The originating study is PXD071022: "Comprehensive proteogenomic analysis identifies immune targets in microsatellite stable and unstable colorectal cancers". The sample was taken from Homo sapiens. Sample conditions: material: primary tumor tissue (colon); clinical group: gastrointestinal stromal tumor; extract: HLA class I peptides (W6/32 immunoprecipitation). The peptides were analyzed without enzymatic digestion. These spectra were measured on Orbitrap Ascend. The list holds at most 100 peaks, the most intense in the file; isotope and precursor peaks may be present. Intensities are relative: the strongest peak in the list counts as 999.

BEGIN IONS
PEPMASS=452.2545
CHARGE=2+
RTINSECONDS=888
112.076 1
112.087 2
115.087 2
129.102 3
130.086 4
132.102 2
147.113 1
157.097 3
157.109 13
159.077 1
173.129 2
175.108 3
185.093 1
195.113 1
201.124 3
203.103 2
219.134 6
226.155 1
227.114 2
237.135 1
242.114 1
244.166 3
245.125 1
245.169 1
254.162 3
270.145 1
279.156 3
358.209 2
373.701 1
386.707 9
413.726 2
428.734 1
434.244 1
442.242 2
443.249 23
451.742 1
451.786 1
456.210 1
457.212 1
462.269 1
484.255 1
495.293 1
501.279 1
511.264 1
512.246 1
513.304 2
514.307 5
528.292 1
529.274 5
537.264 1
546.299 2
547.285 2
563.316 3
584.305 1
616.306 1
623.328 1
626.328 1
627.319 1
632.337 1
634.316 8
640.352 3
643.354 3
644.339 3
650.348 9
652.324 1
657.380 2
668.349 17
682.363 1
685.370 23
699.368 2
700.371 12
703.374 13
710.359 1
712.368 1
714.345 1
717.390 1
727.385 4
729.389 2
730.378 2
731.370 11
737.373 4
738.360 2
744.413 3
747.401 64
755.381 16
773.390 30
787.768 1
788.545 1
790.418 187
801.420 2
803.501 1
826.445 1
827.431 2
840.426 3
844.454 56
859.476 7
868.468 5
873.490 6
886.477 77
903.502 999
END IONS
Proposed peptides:
1. RPSTSRSL (confidence 90%)
Modifications: none
Calculated mass: 902.4934 Da
Precursor error: +1.2 ppm
Intensity explained: 70%
Backbone bonds with an ion: 7 of 7
Source protein: Vimentin (VIM, P08670)
Residues: 45-52
Order not shown by the fragments: none
Identified fragments: R-NH3 immonium = 112.087; y1 = 132.102; y2-H2O = 201.124; y2 = 219.134; b2-NH3 = 237.135; b2 = 254.162; y3-NH3 = 358.209; b7^2 = 386.707; b4 = 442.242; p-H2O^2 = 443.249; y4 = 462.269; a5 = 501.279; b5-H2O = 511.264; b5-NH3 = 512.246; b5 = 529.274; y5 = 563.316; y6-H2O = 632.337; y6 = 650.348; a6 = 657.380; b6-NH3 = 668.349; b6 = 685.370; y7-H2O = 729.389; y7-NH3 = 730.378; y7 = 747.401; b7-NH3 = 755.381; p = 903.502